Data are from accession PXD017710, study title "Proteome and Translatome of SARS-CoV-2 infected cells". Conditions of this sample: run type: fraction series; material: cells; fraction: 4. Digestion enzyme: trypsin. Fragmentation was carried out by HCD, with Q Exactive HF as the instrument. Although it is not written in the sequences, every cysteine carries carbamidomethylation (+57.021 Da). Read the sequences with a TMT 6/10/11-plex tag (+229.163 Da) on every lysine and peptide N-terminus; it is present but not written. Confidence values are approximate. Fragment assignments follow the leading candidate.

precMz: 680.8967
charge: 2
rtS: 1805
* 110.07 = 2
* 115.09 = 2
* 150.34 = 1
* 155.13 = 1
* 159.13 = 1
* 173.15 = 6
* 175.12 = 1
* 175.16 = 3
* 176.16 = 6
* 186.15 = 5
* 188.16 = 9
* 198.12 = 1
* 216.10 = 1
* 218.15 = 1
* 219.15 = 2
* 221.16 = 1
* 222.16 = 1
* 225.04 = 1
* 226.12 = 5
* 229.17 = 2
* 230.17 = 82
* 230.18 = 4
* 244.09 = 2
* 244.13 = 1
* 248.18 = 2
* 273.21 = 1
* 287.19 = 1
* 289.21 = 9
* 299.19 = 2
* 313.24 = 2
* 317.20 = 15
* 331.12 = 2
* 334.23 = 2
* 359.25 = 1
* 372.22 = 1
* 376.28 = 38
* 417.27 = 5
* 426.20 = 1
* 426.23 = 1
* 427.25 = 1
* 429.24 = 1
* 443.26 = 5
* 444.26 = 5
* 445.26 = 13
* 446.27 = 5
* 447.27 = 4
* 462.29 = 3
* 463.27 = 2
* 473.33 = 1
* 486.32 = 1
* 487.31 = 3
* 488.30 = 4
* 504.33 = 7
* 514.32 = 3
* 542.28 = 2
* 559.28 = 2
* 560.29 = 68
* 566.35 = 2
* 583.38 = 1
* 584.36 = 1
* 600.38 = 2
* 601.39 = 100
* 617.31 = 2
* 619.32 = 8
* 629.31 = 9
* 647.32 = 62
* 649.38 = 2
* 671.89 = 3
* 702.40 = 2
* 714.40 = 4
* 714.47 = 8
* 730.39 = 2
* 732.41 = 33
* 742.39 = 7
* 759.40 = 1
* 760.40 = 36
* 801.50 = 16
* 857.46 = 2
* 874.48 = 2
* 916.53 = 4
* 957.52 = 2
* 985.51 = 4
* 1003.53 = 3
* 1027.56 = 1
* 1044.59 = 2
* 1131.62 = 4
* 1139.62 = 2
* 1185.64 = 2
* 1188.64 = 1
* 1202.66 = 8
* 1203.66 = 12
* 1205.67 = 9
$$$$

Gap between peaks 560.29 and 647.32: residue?
The spacing of 87.03 matches serine (S), whose residue mass is 87.03.

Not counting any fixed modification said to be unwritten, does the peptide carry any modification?
Modifications to report: none.

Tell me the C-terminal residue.
That is lysine (K).

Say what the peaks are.
376.28 y(1) +K | 504.33 y(2) +Q | 601.39 y(3) +P | 714.47 y(4) +L | 801.50 y(5) +S | 916.53 y(6) +D | 1044.59 y(7) +Q | 317.20 b(1) +S | 445.26 b(2) +Q | 560.29 b(3) +D | 647.32 b(4) +S | 760.40 b(5) +L | 857.46 b(6) +P | 985.51 b(7) +Q | 359.25 y(1)-NH3 | 486.32 y(2)-H2O | 487.31 y(2)-NH3 | 583.38 y(3)-H2O | 584.36 y(3)-NH3 | 1027.56 y(7)-NH3 | 427.25 b(2)-H2O | 542.28 b(3)-H2O | 629.31 b(4)-H2O | 742.39 b(5)-H2O | 289.21 a(1) | 417.27 a(2) | 619.32 a(4) | 732.41 a(5) | 957.52 a(7) | 671.89 parent-H2O++ | 198.12 internal PQ-CO | 216.10 internal QD-CO | 226.12 internal PQ | 244.09 internal QD | 331.12 internal QDS | 426.23 internal SLPQ | 230.17 intact tag

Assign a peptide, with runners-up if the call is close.
SQDSLPQK (confident, 99%)

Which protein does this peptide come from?
Alpha-mannosidase 2 (MAN2A1, Q16706), residues 631 to 638.

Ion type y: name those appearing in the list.
y1, y2, y3, y4, y5, y6 and y7.

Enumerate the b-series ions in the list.
b1, b2, b3, b4, b5, b6 and b7.

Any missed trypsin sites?
No missed sites.